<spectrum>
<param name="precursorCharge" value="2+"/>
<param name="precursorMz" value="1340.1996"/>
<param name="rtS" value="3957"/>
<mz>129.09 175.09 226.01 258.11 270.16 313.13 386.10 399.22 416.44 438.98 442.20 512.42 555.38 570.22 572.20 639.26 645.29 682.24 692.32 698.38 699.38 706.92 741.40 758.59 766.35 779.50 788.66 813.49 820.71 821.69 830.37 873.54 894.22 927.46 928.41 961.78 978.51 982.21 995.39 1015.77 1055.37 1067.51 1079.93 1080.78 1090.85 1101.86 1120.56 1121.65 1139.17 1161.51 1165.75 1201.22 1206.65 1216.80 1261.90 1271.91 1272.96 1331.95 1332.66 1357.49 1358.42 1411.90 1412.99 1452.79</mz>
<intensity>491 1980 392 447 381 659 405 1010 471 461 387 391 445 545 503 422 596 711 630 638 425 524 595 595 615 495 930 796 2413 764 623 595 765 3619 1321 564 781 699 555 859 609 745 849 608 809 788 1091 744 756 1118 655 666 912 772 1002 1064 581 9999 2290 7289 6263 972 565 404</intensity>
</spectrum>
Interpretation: RLEGIENDSQPILLQSCTGLVTHR (0.90)
Monoisotopic mass: 2678.3810 Da
Backbone bonds with an ion: 8 of 23
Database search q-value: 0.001
Protein: Supervillin (Svil, Q8K4L3)
Protein positions: 10-33
Organism: Mus musculus
Order taken from the database: G4-E6, N7-D8, S9-T18, G19-L20, V21-H23
Peak annotations:
129.09	a(1)
175.09	y(1)
270.16	b(2)
399.22	b(3)
512.42	y(4)
682.24	y(6)
698.38	b(6)
766.35	y(7)-17
927.46	b(8)
928.41	b(8)+i
1261.90	y(23)^2

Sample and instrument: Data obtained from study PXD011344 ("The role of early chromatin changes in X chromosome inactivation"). The biological material was derived from Mus musculus. Experimental condition: strain: TX1072 female embryonic stem cell line or derived clone; material: embryonic stem cell nuclear extract; extract: anti-FLAG immunoprecipitation, on-bead digest. The peptides come from proteins digested with trypsin. Fragmentation was carried out by HCD, with Orbitrap Fusion as the instrument. Fragment masses are of low resolution, good to about 0.5 m/z.